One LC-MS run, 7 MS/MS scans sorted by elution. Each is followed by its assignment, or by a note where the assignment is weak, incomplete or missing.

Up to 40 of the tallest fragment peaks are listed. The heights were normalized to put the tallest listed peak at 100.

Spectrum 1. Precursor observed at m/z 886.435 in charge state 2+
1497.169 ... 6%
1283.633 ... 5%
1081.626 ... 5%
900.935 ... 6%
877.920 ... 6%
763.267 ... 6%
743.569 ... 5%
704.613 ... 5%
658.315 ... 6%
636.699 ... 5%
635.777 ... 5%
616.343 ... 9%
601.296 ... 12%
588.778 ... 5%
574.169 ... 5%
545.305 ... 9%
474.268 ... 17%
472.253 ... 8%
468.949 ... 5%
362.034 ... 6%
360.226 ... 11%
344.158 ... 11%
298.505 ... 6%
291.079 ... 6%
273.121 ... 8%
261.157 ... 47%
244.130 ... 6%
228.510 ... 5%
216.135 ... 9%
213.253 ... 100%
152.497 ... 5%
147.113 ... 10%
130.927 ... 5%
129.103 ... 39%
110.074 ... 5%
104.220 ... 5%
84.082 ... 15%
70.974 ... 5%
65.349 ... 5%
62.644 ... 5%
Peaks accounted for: 147.113 y1, 261.157 y2, 360.226 y3, 474.268 y4, 545.305 y5, 616.343 y6, 216.135 b2, 472.253 b5, 601.296 b6, 658.315 b7, 129.103 y1-18, 244.130 y2-17, 877.920 precursor-17^2, 273.121 SGQ internal, 344.158 SGQA internal, 84.082 K-17 immonium
Suggested sequence: KSGQAEGFSYTAANVNK
Conf.: 99%
Runners-up: none close
Intensity explained: 51%
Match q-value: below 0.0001
Taxon: Cryptococcus neoformans
Stretches of unproven order: K1-S2, G3-A5, F8-T11

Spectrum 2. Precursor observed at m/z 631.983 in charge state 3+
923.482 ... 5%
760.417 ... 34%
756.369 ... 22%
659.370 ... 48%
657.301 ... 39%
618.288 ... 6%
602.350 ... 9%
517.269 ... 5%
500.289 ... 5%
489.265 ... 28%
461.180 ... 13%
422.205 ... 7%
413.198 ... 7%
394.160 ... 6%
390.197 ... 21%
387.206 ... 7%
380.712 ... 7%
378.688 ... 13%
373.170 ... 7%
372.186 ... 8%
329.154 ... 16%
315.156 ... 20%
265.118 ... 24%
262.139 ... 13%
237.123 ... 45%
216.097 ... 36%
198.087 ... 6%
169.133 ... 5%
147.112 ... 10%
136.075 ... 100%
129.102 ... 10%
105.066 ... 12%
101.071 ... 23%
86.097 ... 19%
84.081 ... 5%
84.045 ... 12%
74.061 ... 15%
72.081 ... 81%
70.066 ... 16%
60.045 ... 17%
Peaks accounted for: 147.112 y1, 74.061 y1^2, 262.139 y2, 390.197 y3, 489.265 y4, 602.350 y5, 659.370 y6, 760.417 y7, 380.712 y7^2, 923.482 y8, 461.180 b4, 657.301 b6, 329.154 b6^2, 756.369 b7, 378.688 b7^2, 422.205 b8^2, 618.288 b11^2, 129.102 y1-18, 372.186 y3-18, 373.170 y3-17, 517.269 y9-18^2, 413.198 b8-18^2, 198.087 SQ-18 internal, 216.097 SQ internal, 237.123 YT-28 internal, 265.118 YT internal, 60.045 S immonium, 70.066 P immonium, 72.081 V immonium, 84.045 Q-17 immonium, 84.081 K-17 immonium, 86.097 L/I immonium, 101.071 Q immonium, 136.075 Y immonium
Suggested sequence: KGDC[+57.0215]PVVSQYTGLVQDK
Conf.: 99%
Runners-up: none close
Intensity explained: 93%
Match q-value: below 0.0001
Taxon: Cryptococcus neoformans
Stretches of unproven order: K1-C4, P5-V6

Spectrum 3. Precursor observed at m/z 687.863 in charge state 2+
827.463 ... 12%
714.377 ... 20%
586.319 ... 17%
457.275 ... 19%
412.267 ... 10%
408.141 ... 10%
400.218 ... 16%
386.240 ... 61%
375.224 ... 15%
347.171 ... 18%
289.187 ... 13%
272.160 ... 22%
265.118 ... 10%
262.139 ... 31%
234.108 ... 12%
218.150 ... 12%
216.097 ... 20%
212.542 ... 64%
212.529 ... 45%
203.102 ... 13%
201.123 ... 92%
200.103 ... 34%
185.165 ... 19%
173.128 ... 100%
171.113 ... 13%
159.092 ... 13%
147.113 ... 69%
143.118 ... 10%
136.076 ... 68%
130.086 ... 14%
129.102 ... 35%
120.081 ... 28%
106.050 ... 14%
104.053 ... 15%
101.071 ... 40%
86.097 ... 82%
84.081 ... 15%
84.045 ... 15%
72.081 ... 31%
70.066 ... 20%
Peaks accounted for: 147.113 y1, 262.139 y2, 375.224 y3, 412.267 b4, 129.102 y1-18, 130.086 y1-17, 70.066 P immonium, 84.081 K-17 immonium, 86.097 L/I immonium, 104.053 M immonium, 159.092 W immonium
Suggested sequence: RLAAPSSWMLDK
Conf.: 90%
Runners-up: none close
Intensity explained: 27%
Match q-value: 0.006
Taxon: Cryptococcus neoformans
Stretches of unproven order: R1-A4, P5-M9
Probable co-eluting peptide: TVAQFIQEAPAAK/2 at m/z 687.38, with 201.123 b2, 218.150 y2, 272.160 b3, 289.187 y3, 386.240 y4, 400.218 b4, 457.275 y5, 586.319 y6, 714.377 y7, 827.463 y8

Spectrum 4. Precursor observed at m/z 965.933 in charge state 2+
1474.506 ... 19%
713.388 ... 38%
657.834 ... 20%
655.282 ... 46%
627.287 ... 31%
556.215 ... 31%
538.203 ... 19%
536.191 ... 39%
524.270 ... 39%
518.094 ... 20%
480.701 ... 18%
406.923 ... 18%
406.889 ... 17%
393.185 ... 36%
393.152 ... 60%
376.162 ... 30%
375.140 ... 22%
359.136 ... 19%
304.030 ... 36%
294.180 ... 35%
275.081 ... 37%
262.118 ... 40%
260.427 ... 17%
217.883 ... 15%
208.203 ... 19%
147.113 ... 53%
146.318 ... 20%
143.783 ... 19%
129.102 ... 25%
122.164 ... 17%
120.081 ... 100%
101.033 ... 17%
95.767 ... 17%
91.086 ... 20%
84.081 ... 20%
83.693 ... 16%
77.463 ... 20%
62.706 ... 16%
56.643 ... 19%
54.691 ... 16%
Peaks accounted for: 147.113 y1, 294.180 y2, 524.270 y4, 262.118 b2, 376.162 b3, 536.191 b4, 129.102 y1-18, 359.136 b3-17, 84.081 K-17 immonium, 120.081 F immonium
Suggested sequence: FNNC[+57.0215]GPSPQLEYETFK
Conf.: 90%
Runners-up: none close
Intensity explained: 36%
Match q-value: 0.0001
Taxon: Cryptococcus neoformans
Stretches of unproven order: F1-N2, G5-Y12, E13-T14

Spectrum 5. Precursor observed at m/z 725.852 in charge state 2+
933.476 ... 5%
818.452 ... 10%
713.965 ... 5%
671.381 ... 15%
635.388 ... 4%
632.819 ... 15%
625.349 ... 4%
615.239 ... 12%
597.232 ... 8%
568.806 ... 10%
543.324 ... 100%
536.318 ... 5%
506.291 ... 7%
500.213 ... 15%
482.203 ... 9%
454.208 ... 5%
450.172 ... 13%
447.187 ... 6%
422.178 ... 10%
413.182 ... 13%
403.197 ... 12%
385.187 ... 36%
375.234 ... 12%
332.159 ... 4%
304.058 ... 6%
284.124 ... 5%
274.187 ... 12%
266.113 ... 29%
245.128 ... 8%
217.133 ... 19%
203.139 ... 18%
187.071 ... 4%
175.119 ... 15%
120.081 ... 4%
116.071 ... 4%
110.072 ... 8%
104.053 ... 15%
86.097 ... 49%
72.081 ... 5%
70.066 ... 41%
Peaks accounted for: 175.119 y1, 274.187 y2, 375.234 y3, 543.324 y5, 671.381 y6, 818.452 y7, 933.476 y8, 632.819 y11^2, 187.071 b2, 284.124 b3, 266.113 b3-18, 413.182 b4-18, 500.213 b5-18, 615.239 b6-18, 217.133 PF-28 internal, 245.128 PF internal, 332.159 PFS internal, 447.187 PFSD internal, 70.066 P immonium, 72.081 V immonium, 120.081 F immonium
Suggested sequence: EGPFSDFQPATVR
Conf.: 99%
Runners-up: none close
Intensity explained: 61%
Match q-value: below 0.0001
Taxon: Cryptococcus neoformans
Stretches of unproven order: E1-G2, F4-S5, P9-A10

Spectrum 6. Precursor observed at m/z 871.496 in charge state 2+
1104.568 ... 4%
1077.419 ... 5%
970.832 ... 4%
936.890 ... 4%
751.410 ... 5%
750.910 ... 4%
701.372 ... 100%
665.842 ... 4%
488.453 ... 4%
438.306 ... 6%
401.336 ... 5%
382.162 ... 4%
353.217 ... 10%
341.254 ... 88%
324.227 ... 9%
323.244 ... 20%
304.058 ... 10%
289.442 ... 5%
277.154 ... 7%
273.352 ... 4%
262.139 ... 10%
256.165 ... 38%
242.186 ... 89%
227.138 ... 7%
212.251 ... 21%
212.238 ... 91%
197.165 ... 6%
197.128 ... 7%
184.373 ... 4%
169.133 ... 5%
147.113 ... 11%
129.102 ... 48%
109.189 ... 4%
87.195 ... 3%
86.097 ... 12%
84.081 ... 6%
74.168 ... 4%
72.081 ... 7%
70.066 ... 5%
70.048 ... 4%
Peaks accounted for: 147.113 y1, 262.139 y2, 701.372 y13^2, 750.910 y14^2, 242.186 b2, 341.254 b3, 438.306 b4, 129.102 y1-18, 323.244 b3-18, 324.227 b3-17, 169.133 VP-28 internal, 197.128 VP internal, 256.165 AIA internal, 353.217 PAIA internal, 70.066 P immonium, 72.081 V immonium, 84.081 K-17 immonium, 86.097 L/I immonium, 751.410 y14^2 M+1
Suggested sequence: LKVPPAIAQFSNTLDK
Conf.: 90%
Runners-up: none close
Intensity explained: 70%
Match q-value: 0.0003
Taxon: Cryptococcus neoformans
Stretches of unproven order: L1-K2, P5-L14

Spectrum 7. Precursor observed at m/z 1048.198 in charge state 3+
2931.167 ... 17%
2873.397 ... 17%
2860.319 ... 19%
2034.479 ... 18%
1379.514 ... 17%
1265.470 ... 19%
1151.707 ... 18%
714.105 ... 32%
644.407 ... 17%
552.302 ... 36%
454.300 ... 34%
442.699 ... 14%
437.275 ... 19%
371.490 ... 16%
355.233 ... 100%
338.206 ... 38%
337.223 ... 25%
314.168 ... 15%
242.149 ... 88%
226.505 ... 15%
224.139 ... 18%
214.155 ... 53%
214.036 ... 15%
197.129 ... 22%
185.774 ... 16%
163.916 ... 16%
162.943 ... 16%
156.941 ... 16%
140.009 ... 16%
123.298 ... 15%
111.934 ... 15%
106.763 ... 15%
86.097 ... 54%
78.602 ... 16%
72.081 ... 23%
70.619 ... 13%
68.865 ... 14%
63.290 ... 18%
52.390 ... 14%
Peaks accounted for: 242.149 b2, 355.233 b3, 454.300 b4, 224.139 b2-18, 337.223 b3-18, 338.206 b3-17, 437.275 b4-17, 552.302 b5-17, 214.155 a2, 72.081 V immonium, 86.097 L/I immonium
Suggested sequence: QLIVDAPGVDDAQWEGTYDRPTGGILTVR
Conf.: 60%
Runners-up: anything else (prob. 40%)

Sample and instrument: Sample source (organism): Cryptococcus neoformans VNI. Cells were broken by bead beating in lysis buffer and the cytoplasmic extract was cleaned on a concentrator gel. Proteins were reduced, alkylated and digested in-gel with trypsin. Label-free nanoLC-MS/MS was run on an EASY-nLC1000 with a Q Exactive HF. Recorded for this sample: strain: clinical isolate 2807 (VNI); material: cytoplasmic protein extract of yeast cells; medium: minimal medium. Proteolysis: trypsin. Mass spectrometer: Q Exactive HF.